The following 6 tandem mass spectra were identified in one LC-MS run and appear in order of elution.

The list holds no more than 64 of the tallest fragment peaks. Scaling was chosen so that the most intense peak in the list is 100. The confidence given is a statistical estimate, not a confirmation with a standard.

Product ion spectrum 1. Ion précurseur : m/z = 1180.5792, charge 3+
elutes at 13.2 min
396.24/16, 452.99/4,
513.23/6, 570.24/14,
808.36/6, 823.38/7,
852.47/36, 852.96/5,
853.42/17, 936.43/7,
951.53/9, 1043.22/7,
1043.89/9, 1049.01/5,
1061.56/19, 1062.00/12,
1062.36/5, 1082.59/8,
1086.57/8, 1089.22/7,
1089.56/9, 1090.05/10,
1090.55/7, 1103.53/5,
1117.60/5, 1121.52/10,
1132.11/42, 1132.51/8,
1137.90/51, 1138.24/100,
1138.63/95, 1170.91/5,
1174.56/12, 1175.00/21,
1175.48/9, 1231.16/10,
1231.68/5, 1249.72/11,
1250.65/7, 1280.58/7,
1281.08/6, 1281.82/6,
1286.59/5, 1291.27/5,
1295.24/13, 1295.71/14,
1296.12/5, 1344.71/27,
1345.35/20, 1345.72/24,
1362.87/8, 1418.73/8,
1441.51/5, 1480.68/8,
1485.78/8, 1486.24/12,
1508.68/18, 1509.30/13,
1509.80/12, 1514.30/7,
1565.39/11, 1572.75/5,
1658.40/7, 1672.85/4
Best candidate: GAPGLQGPTGDKGPQGPPGPTGPPGDKGPDGPQGPPGDK, probability 90%
Intensity explained: 46%
Backbone bonds with an ion: 17 of 38
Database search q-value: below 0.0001
Stretches of unproven order: G1-A2, P3-G4, P8-D11, G13-Q15, P17-G19, P20-T21, G22-D26, G28-D30, G31-Q33, P35-D38
Annotated peaks:
m/z 513.23: y5
m/z 570.24: y6
m/z 852.47: y9
m/z 1121.52: y12
m/z 1249.72: y13
m/z 1672.85: y18
m/z 936.43: y20++
m/z 1062.00: y23++
m/z 1090.05: y24++
m/z 1231.16: y27++
m/z 1295.24: y28++
m/z 1480.68: y32++
m/z 1508.68: y33++
m/z 1572.75: y34++
m/z 1086.57: y35+++
m/z 1138.24: y37+++
m/z 396.24: b5
m/z 951.53: b11
m/z 1418.73: b16
m/z 1485.78: b33++
m/z 1514.30: b34++
m/z 1132.11: b38+++
m/z 1103.53: y12-H2O
m/z 1344.71: b30++ or b15-NH3
m/z 1174.56: precursor-H2O+++
m/z 1250.65: y13 isotope

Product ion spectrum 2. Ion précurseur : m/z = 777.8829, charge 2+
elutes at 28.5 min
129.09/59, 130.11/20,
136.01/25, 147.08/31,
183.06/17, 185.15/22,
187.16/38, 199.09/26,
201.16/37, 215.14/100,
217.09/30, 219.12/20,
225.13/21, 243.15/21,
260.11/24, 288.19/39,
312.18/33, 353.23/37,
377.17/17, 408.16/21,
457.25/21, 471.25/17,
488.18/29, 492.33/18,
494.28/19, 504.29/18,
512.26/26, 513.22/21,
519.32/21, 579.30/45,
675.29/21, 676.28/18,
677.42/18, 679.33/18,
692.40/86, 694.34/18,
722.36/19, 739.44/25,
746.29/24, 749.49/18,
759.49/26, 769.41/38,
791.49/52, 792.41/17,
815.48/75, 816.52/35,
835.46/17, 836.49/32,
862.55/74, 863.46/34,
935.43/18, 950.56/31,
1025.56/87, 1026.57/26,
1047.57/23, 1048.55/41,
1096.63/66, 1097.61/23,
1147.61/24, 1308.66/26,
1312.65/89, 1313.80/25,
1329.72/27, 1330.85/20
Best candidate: EISEAYAVLSDTEK, probability 99%
Intensity explained: 49%
Backbone bonds with an ion: 10 of 13
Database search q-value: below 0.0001
Stretches of unproven order: E1-I2, S3-E4, T12-E13
Annotated peaks:
m/z 147.08: y1
m/z 377.17: y3
m/z 492.33: y4
m/z 579.30: y5
m/z 692.40: y6
m/z 791.49: y7
m/z 862.55: y8
m/z 1025.56: y9
m/z 1096.63: y10
m/z 1312.65: y12
m/z 243.15: b2
m/z 129.09: y1-H2O
m/z 225.13: b2-H2O
m/z 312.18: b3-H2O
m/z 512.26: b5-H2O
m/z 746.29: b7-H2O
m/z 215.14: a2
m/z 835.46: a8
m/z 675.29: b6-H2O or y6-NH3
m/z 136.01: imm(Y)
m/z 792.41: y7 isotope
m/z 1026.57: y9 isotope
m/z 1097.61: y10 isotope
m/z 1313.80: y12 isotope

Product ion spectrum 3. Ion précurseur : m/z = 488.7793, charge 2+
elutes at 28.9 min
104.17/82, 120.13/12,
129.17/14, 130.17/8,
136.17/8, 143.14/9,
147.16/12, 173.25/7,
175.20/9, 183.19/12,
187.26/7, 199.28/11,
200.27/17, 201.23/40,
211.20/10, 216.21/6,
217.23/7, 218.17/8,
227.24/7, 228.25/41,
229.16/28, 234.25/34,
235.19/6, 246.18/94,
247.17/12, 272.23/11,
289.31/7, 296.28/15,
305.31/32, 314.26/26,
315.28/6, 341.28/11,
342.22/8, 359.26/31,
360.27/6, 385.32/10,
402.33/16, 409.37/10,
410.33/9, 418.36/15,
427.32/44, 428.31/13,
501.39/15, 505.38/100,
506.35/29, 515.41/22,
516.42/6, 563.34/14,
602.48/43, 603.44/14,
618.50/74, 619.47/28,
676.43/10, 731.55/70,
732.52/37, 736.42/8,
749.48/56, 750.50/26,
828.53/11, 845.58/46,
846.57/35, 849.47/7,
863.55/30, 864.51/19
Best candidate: MNLISLASK, probability 99%
Intensity explained: 48%
Backbone bonds with an ion: 8 of 8
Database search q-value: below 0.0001
Stretches of unproven order: none
Annotated peaks:
m/z 147.16: y1
m/z 234.25: y2
m/z 305.31: y3
m/z 418.36: y4
m/z 505.38: y5
m/z 618.50: y6
m/z 731.55: y7
m/z 845.58: y8
m/z 246.18: b2
m/z 359.26: b3
m/z 129.17: y1-H2O
m/z 216.21: y2-H2O
m/z 217.23: y2-NH3
m/z 828.53: y8-NH3
m/z 228.25: b2-H2O
m/z 341.28: b3-H2O
m/z 218.17: a2
m/z 360.27: b3 isotope
m/z 506.35: y5 isotope
m/z 619.47: y6 isotope
m/z 732.52: y7 isotope

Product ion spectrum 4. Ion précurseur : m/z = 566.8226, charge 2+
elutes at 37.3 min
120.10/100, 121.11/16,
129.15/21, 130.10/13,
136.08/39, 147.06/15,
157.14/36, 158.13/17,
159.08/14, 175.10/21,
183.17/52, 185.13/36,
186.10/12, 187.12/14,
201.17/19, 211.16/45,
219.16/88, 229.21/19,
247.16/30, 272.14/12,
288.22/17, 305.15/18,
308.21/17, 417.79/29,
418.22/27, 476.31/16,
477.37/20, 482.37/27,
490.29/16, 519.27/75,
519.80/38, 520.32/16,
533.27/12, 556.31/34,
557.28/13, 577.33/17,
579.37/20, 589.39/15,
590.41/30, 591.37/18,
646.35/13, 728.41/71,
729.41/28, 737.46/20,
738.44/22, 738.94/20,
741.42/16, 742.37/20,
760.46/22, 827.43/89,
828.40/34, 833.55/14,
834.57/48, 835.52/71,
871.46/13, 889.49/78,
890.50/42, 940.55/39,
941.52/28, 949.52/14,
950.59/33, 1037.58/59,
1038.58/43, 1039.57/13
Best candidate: ALDPFLTSLR, probability 99%
Intensity explained: 24%
Backbone bonds with an ion: 6 of 9
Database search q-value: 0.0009
Stretches of unproven order: A1-L2, P4-F5, T7-S8
Annotated peaks:
m/z 175.10: y1
m/z 288.22: y2
m/z 476.31: y4
m/z 589.39: y5
m/z 833.55: y7
m/z 185.13: b2
m/z 827.43: b8-H2O
m/z 940.55: b9-H2O
m/z 157.14: a2
m/z 272.14: a3
m/z 120.10: imm(F)
m/z 828.40: b8-H2O isotope
m/z 941.52: b9-H2O isotope

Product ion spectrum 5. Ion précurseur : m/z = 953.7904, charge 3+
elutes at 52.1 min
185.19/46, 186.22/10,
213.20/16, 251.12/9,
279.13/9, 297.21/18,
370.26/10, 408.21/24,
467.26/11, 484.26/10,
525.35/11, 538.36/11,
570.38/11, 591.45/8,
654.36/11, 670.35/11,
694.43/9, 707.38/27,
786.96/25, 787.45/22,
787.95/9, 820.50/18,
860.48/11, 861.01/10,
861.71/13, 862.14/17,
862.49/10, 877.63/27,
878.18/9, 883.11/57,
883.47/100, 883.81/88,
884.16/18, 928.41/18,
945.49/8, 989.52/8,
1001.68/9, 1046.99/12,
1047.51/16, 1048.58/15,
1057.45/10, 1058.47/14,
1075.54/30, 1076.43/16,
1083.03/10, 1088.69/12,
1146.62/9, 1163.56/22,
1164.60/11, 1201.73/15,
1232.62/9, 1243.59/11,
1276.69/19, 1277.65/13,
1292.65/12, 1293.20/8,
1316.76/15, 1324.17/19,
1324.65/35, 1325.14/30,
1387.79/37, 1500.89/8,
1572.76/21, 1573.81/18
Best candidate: IVPSANNADEEFPAQLDEVIHM(+15.99)FEK, probability 99%
Intensity explained: 39%
Backbone bonds with an ion: 12 of 24
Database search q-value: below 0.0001
Stretches of unproven order: I1-V2, P3-A8, P13-Q15, E18-V19, M22-F23, E24-K25
Annotated peaks:
m/z 570.38: y4
m/z 707.38: y5
m/z 820.50: y6
m/z 1048.58: y8
m/z 1163.56: y9
m/z 1276.69: y10
m/z 1572.76: y13
m/z 786.96: y13++
m/z 860.48: y14++
m/z 989.52: y16++
m/z 1046.99: y17++
m/z 1324.17: y23++
m/z 883.47: y23+++
m/z 213.20: b2
m/z 1292.65: b23++
m/z 1387.79: y11-NH3
m/z 185.19: a2
m/z 1164.60: y9 isotope
m/z 1277.65: y10 isotope
m/z 1573.81: y13 isotope

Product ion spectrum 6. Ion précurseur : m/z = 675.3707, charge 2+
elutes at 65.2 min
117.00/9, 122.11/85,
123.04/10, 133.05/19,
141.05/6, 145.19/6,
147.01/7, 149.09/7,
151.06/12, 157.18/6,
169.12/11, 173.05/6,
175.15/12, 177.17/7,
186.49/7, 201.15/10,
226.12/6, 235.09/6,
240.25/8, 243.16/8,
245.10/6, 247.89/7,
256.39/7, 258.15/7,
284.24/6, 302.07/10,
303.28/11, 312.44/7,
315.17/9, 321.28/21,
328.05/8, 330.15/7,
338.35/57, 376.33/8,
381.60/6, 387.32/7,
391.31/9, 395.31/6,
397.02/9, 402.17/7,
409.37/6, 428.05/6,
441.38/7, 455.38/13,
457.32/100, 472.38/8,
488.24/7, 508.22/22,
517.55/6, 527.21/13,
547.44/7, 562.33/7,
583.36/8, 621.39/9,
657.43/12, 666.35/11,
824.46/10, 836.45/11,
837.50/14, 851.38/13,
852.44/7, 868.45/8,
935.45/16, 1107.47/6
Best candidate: TAEIVAEGAIFTK, probability 90%
Intensity explained: 16%
Backbone bonds with an ion: 7 of 12
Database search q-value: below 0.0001
Stretches of unproven order: T1-A2, A6-A9, F11-T12
Annotated peaks:
m/z 147.01: y1
m/z 395.31: y3
m/z 508.22: y4
m/z 836.45: y8
m/z 935.45: y9
m/z 173.05: b2
m/z 302.07: b3
m/z 562.33: y5-NH3
m/z 284.24: b3-H2O
m/z 397.02: b4-H2O
m/z 824.46: b9-H2O
m/z 145.19: a2
m/z 666.35: precursor-H2O++

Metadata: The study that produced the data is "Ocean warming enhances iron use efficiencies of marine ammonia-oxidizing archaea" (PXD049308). The biological source of the sample is Nitrosopumilus maritimus SCM1. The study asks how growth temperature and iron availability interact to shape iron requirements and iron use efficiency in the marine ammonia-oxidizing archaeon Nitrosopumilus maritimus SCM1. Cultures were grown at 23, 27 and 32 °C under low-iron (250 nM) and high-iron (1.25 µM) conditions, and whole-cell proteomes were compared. Sample details: strain: SCM1; material: whole cells; medium: trace metal clean medium with 1 mM ammonia. Proteolysis was carried out with trypsin. MS/MS acquired on Orbitrap Fusion. MS2 resolution: low (0.5 m/z tolerance).